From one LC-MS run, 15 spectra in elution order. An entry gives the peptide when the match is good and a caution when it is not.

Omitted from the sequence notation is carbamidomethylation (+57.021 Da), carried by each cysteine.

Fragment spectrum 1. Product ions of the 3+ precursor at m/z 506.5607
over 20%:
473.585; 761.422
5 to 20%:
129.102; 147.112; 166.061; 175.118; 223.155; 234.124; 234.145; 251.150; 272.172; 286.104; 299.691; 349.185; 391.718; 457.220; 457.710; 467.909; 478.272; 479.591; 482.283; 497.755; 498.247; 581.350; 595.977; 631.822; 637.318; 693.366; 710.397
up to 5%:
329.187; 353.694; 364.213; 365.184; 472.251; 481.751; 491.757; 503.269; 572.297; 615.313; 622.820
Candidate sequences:
1. SRS(+79.97)PSTESQLMSK (low, 40%)
2. SRSPS(+79.97)TESQLMSK (very low, 15%)
3. S(+79.97)RSPSTESQLMSK (very low, 15%)
4. SRSPST(+79.97)ESQLMSK (very low, 10%)
5. something else (very low, 20%)
Protein: Beta-adducin (Add2, Q9QYB8)
Labelled peaks for the first candidate: y1-H2O = 129.102, y1 = 147.112, y2 = 234.145, y3 = 365.184, y4 = 478.272, y6 = 693.366

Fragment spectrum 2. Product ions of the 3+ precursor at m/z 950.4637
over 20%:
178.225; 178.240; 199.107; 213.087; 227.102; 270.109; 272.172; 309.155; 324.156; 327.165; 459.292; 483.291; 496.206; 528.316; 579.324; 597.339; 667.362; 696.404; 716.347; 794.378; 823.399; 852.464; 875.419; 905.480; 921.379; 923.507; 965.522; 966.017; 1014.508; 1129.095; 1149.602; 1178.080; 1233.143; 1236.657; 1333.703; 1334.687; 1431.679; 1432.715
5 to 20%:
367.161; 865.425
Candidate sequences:
1. GPDPEPTQPGTVKNPPEAATAPAS(+79.97)PKSK (fairly high, 90%)
Protein: Neural cell adhesion molecule 1 (Ncam1, P13595)
Labelled peaks: internal-PT = 199.107, internal-PD = 213.087, internal-PE = 227.102, b3 = 270.109, internal-NPP = 309.155, internal-PEP = 324.156, internal-PTQ = 327.165, b4 = 367.161, y4 = 459.292, internal-PGTVK = 483.291, b5 = 496.206, y5-H3PO4 = 528.316, internal-PGTVKN = 597.339, y14-H3PO4++ = 667.362, y7-H3PO4 = 696.404, y14++ = 716.347, y7 = 794.378, y8 = 865.425, y20-H3PO4++ = 965.522, y20-H3PO4++ M+1 = 966.017, y20++ = 1014.508, y13-H3PO4 = 1236.657, y14-H3PO4 = 1333.703, y14 = 1431.679

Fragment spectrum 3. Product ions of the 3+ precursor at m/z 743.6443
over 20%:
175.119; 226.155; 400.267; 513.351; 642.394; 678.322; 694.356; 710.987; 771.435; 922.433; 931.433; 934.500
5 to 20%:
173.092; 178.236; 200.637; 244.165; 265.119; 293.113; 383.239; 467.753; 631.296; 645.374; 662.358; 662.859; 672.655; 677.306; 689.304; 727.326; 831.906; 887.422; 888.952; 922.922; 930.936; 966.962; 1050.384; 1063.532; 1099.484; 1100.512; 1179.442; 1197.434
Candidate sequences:
1. TAS(+79.97)ETRS(+79.97)EGSEYEEIPKR (low, 40%)
2. TAS(+79.97)ETRSEGS(+79.97)EYEEIPKR (very low, 25%)
3. TAS(+79.97)ET(+79.97)RSEGSEYEEIPKR (very low, 20%)
4. something else (very low, 15%)
Protein: Protein PRRC2A (Prrc2a, Q7TSC1)
Labelled peaks for the first candidate: b2 = 173.092, y1 = 175.119, y3++ = 200.637, internal-PK = 226.155, internal-EY-CO = 265.119, internal-EY = 293.113, y3-NH3 = 383.239, y3 = 400.267, y7++ = 467.753, y4 = 513.351, y5 = 642.394, parent-H3PO4+++ = 710.987, y6 = 771.435, y14-H3PO4++ = 831.906, y7 = 934.500, y8 = 1063.532, b11-H3PO4 = 1197.434

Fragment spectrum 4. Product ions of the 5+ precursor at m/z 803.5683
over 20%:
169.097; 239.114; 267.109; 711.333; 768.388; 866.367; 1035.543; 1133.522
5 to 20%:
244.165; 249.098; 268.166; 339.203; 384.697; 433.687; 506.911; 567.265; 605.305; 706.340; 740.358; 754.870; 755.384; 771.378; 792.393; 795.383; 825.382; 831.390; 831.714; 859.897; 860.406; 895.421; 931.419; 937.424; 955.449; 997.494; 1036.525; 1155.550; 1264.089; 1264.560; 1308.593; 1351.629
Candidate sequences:
1. HEPLQPSAHHSAEPAEAGKAETSESSGSAPAVPEASAS(+79.97)PK (medium, 70%)
2. HEPLQPSAHHSAEPAEAGKAETSESSGSAPAVPEAS(+79.97)ASPK (very low, 15%)
Protein: Methyl-CpG-binding protein 2 (Mecp2, Q9Z2D6)
Labelled peaks for the first candidate: internal-PA = 169.097, a2 = 239.114, y2 = 244.165, b2-H2O = 249.098, b2 = 267.109, internal-PAV = 268.166, internal-PLQ = 339.203, y8-H3PO4++ = 384.697, y8++ = 433.687, b14+++ = 506.911, y11++ = 567.265, b5 = 605.305, b13++ = 711.333, y8-H3PO4 = 768.388, b7-H2O = 771.378, b15++ = 795.383, b24+++ = 831.390, b16++ = 859.897, b25+++ = 860.406, y8 = 866.367, b17++ = 895.421, b28+++ = 937.424, b9 = 997.494, y11-H3PO4 = 1035.543, y11 = 1133.522

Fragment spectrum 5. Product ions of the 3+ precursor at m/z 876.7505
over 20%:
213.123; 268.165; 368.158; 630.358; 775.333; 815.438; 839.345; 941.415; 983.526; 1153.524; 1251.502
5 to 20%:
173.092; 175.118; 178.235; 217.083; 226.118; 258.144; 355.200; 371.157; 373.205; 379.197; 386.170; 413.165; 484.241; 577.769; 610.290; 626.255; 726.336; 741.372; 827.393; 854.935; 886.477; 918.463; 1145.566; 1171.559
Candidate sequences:
1. SSGAT(+79.97)PVSGPPPPSASSTPAGQPTAVSR (very low, 25%)
2. S(+79.97)SGATPVSGPPPPSASSTPAGQPTAVSR (very low, 15%)
3. SSGATPVSGPPPPSASST(+79.97)PAGQPTAVSR (very low, 15%)
4. SS(+79.97)GATPVSGPPPPSASSTPAGQPTAVSR (very low, 10%)
5. something else (very low, 35%)
Labelled peaks for the first candidate: y1 = 175.118, internal-PAG = 226.118, internal-AVS = 258.144, internal-PPPS = 379.197, b5-H3PO4 = 386.170, y6 = 630.358, b9-H3PO4 = 726.336, y8 = 815.438, y9 = 886.477, y10 = 983.526

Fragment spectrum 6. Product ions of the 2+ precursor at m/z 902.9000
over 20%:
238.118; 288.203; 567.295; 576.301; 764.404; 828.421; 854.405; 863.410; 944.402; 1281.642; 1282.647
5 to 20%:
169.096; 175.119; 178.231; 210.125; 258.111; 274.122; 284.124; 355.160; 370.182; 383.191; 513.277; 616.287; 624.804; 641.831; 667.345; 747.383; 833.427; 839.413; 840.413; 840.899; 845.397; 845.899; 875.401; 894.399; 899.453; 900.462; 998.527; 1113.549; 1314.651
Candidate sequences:
1. LCWNGSRS(+79.97)PPGPPGSR (fairly high, 85%)
2. something else (very low, 15%)
Protein: Guanylate cyclase soluble subunit alpha-2 (Gucy1a2, F8VQK3)
Labelled peaks: y1 = 175.119, b2 = 274.122, y5 = 513.277, y12-H3PO4++ = 567.295, y12++ = 616.287, y7 = 667.345, y8-NH3 = 747.383, y8 = 764.404, y9-H3PO4 = 833.427

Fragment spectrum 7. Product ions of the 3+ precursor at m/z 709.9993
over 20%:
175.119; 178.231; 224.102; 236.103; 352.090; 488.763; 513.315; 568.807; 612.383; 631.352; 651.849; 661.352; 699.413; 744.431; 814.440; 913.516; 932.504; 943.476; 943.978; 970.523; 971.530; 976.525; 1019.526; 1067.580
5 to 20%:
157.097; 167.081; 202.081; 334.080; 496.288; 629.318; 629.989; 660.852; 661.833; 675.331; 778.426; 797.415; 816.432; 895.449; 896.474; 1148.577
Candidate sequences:
1. SNS(+79.97)LDKQQQSGMLGNSVVR (medium, 75%)
2. S(+79.97)NSLDKQQQSGMLGNSVVR (very low, 15%)
Protein: Dedicator of cytokinesis protein 9 (Dock9, Q8BIK4)
Labelled peaks for the first candidate: y1 = 175.119, b2 = 202.081, y12-H2O++ = 629.318, y6 = 631.352, y7 = 744.431, y9 = 932.504, y10 = 1019.526

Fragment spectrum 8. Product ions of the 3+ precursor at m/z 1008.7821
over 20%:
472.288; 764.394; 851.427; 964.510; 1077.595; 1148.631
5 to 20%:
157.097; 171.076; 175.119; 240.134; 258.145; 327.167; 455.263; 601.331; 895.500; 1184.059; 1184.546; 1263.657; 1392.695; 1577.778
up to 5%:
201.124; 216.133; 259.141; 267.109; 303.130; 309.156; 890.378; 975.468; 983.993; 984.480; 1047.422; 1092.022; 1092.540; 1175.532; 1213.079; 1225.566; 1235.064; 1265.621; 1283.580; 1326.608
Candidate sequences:
1. GVTSNTS(+79.97)DSESSSKGQEDAILSYEPVTR (medium, 75%)
2. GVTSNT(+79.97)SDSESSSKGQEDAILSYEPVTR (very low, 10%)
3. GVTSNTSDS(+79.97)ESSSKGQEDAILSYEPVTR (very low, 5%)
Protein: Disks large homolog 3 (Dlg3, P70175)
Labelled peaks for the first candidate: b2 = 157.097, y1 = 175.119, internal-VT = 201.124, internal-SK = 216.133, b3-H2O = 240.134, b3 = 258.145, y2-NH3 = 259.141, internal-TSN = 303.130, b4-H2O = 327.167, y4-NH3 = 455.263, y4 = 472.288, y5 = 601.331, y6 = 764.394, y7 = 851.427, y8 = 964.510, y18-NH3++ = 975.468, y18++ = 983.993, b11-H3PO4 = 1047.422, y9 = 1077.595, y20++ = 1092.022, y10 = 1148.631, y22-H3PO4++ = 1184.059, y11 = 1263.657, y12 = 1392.695, y14 = 1577.778

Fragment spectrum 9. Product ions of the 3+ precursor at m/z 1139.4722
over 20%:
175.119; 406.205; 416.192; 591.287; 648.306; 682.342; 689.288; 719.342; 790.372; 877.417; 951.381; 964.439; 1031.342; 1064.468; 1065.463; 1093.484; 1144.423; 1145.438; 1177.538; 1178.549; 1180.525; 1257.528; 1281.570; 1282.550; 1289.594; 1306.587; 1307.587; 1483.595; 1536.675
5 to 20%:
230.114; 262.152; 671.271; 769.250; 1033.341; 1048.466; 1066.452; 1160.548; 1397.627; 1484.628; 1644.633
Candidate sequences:
1. RGSDASDFDLLETQS(+79.97)ACSDTSESSAAGGQGSSR (low, 40%)
2. RGSDASDFDLLETQSACS(+79.97)DTSESSAAGGQGSSR (very low, 35%)
3. RGSDASDFDLLET(+79.97)QSACSDTSESSAAGGQGSSR (very low, 20%)
Protein: Microtubule-actin cross-linking factor 1, isoforms 6/7 (Macf1, Q69ZZ9)
Labelled peaks for the first candidate: y1 = 175.119, internal-TQ = 230.114, y2 = 262.152, y4 = 406.205, b4 = 416.192, y6 = 591.287, y7 = 648.306, b7-H2O = 671.271, b7 = 689.288, y8 = 719.342, y9 = 790.372, y10 = 877.417, b9 = 951.381, y11 = 964.439, b10 = 1064.468, b10 M+1 = 1065.463, y12 = 1093.484, b11 = 1177.538, b11 M+1 = 1178.549, y13 = 1180.525, y14 = 1281.570, b12 = 1306.587, b12 M+1 = 1307.587

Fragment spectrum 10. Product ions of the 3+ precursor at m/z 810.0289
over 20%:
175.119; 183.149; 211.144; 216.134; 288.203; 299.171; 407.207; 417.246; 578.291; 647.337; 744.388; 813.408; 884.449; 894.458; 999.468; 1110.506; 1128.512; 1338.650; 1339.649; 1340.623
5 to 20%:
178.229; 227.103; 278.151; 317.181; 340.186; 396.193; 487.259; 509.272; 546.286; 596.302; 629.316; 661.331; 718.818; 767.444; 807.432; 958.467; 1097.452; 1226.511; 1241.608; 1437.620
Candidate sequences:
1. SKTPPS(+79.97)NLSPIEDAS(+79.97)PTEELR (low, 60%)
2. SKTPPSNLS(+79.97)PIEDAS(+79.97)PTEELR (very low, 30%)
3. SKT(+79.97)PPSNLSPIEDAS(+79.97)PTEELR (very low, 10%)
Protein: Protein bassoon (Bsn, O88737)
Labelled peaks for the first candidate: y1 = 175.119, internal-PI-CO = 183.149, internal-PI = 211.144, b2 = 216.134, y2 = 288.203, b3-H2O = 299.171, b3 = 317.181, internal-PIE = 340.186, y7-H3PO4++ = 407.207, y3 = 417.246, y4 = 546.286, y5 = 647.337, y12++ = 718.818, y6 = 744.388, b8-H3PO4 = 807.432, y7-H3PO4 = 813.408, y8-H3PO4 = 884.449, b9-H3PO4 = 894.458, y9-H3PO4 = 999.468, y9 = 1097.452, y10-H3PO4 = 1128.512, y11-H3PO4 = 1241.608, y12-H3PO4 = 1338.650, y12-H3PO4 M+1 = 1339.649

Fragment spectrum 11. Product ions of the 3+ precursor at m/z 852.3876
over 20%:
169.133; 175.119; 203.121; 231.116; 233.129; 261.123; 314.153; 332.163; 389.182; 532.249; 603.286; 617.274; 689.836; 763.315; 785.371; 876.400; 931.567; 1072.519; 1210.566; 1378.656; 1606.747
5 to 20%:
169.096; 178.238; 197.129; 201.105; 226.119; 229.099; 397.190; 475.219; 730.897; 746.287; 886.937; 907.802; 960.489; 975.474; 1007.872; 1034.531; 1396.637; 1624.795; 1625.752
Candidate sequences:
1. VMTIPYQPMPASS(+79.97)PVICAGGQDR (medium, 80%)
2. VMTIPYQPMPAS(+79.97)SPVICAGGQDR (very low, 20%)
Protein: Poly(rC)-binding protein 1 (Pcbp1, P60335)
Labelled peaks for the first candidate: internal-PA = 169.096, internal-PV-CO = 169.133, y1 = 175.119, internal-PV = 197.129, internal-PM-CO = 201.105, a2 = 203.121, internal-QP = 226.119, internal-PM = 229.099, b2 = 231.116, internal-PY-CO = 233.129, internal-PY = 261.123, b3-H2O = 314.153, b3 = 332.163, internal-PYQ = 389.182, internal-PMPA = 397.190, y5 = 532.249, y6 = 603.286, internal-PYQPM = 617.274, y7-NH3 = 746.287, y7 = 763.315, y8 = 876.400, y9 = 975.474, y10 = 1072.519

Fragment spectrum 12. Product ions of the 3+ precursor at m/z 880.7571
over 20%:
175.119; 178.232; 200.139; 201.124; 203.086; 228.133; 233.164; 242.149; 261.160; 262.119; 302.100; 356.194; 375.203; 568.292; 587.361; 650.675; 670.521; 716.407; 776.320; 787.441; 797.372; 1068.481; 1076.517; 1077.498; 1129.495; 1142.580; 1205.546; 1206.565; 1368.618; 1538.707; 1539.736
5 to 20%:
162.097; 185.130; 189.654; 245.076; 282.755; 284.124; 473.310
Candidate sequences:
1. IFNIQLEDEGLYECEAENIRGK (fairly high, 90%)
Protein: Contactin-1 (Cntn1, P12960)
Labelled peaks: internal-NI-CO = 200.139, internal-NI = 228.133, a2 = 233.164, internal-IQ = 242.149, internal-ED = 245.076, b2 = 261.160, internal-FN = 262.119, internal-DEG = 302.100, internal-NIQ = 356.194, b3 = 375.203, y4 = 473.310, y5 = 587.361, y6 = 716.407, y7 = 787.441, y18-NH3++ = 1068.481, y9 = 1076.517, y10 = 1205.546, y11 = 1368.618, y13 = 1538.707

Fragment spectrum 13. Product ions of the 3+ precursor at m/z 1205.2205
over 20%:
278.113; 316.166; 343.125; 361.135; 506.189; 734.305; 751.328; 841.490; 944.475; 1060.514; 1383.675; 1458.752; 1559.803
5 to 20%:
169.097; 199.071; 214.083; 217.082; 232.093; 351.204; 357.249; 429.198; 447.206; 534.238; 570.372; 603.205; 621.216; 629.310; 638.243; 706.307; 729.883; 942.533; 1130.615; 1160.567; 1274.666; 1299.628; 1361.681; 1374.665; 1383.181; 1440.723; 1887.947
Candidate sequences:
1. SGSEYNLPAFMSLYS(+79.97)PTETPSGSSTTPSSGRPLK (medium, 70%)
2. SGSEYNLPAFMS(+79.97)LYSPTETPSGSSTTPSSGRPLK (very low, 10%)
3. SGSEYNLPAFMSLYSPT(+79.97)ETPSGSSTTPSSGRPLK (very low, 5%)
Protein: Protein bassoon (Bsn, O88737)
Labelled peaks for the first candidate: internal-PA = 169.097, internal-SE-H2O = 199.071, b3-H2O = 214.083, internal-SE = 217.082, b3 = 232.093, internal-YN = 278.113, internal-PAF = 316.166, b4-H2O = 343.125, y3 = 357.249, b4 = 361.135, internal-PTET = 429.198, internal-PAFM = 447.206, b5-H2O = 506.189, internal-PAFMS = 534.238, y5 = 570.372, b6-NH3 = 621.216, b6 = 638.243, y15++ = 729.883, b7-NH3 = 734.305, b7 = 751.328, y8 = 841.490, y9 = 942.533, y11 = 1130.615, y13 = 1274.666, y27-H3PO4++ = 1383.181, y15 = 1458.752, y16 = 1559.803

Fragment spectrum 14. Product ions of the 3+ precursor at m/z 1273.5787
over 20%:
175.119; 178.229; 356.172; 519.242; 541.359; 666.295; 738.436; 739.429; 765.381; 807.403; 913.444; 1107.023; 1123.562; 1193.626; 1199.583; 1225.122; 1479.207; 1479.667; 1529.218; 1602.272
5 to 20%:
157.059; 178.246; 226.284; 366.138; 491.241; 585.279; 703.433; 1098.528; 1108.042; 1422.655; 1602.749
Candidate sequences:
1. FAHYFVLCGIDADSGLEPDELAGENFDQS(+79.97)PLRR (fairly high, 90%)
Protein: DENN domain-containing protein 5B (Dennd5b, A2RSQ0)
Labelled peaks: y1 = 175.119, b3 = 356.172, a4 = 491.241, b4 = 519.242, y4 = 541.359, b5 = 666.295, y6-H3PO4 = 738.436, b6 = 765.381, y14-H3PO4++ = 807.403, y16-H3PO4++ = 913.444, y8 = 1098.528, y22-H3PO4++ = 1199.583

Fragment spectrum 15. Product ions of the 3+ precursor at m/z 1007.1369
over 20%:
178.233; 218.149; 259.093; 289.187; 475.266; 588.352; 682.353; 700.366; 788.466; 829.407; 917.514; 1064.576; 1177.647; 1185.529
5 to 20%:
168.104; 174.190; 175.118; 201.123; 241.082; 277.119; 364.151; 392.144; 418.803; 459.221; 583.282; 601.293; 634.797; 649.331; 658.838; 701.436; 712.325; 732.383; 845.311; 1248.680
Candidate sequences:
1. VGAGSQTVETGS(+79.97)ETEEEAIFESLIWAAK (low, 60%)
2. VGAGSQTVETGSET(+79.97)EEEAIFESLIWAAK (very low, 25%)
3. VGAGSQTVET(+79.97)GSETEEEAIFESLIWAAK (very low, 10%)
Protein: G-protein coupled receptor-associated sorting protein 1 (Gprasp1, Q5U4C1)
Labelled peaks for the first candidate: y2-NH3 = 201.123, y2 = 218.149, internal-EE-H2O = 241.082, internal-EE = 259.093, internal-FE = 277.119, y3 = 289.187, internal-FES = 364.151, y4 = 475.266, b7-H2O = 583.282, y5 = 588.352, b7 = 601.293, b8-H2O = 682.353, b8 = 700.366, y6 = 701.436, y7 = 788.466, b9 = 829.407, y8 = 917.514, y9 = 1064.576, y10 = 1177.647, b13-H3PO4 = 1185.529, y11 = 1248.680

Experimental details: Sample: Mus musculus. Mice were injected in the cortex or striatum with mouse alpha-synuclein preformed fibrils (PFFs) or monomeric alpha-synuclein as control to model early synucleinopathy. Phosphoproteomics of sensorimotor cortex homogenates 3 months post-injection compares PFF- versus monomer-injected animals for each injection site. Experimental condition: strain: C57; material: sensorimotor cortex homogenate; treatment: alpha-synuclein preformed fibrils; time: 3 months post-injection; extract: phosphopeptide enrichment (PolyMAC). Proteolysis was carried out with trypsin. How were the spectra acquired? On Orbitrap Fusion Lumos, using HCD.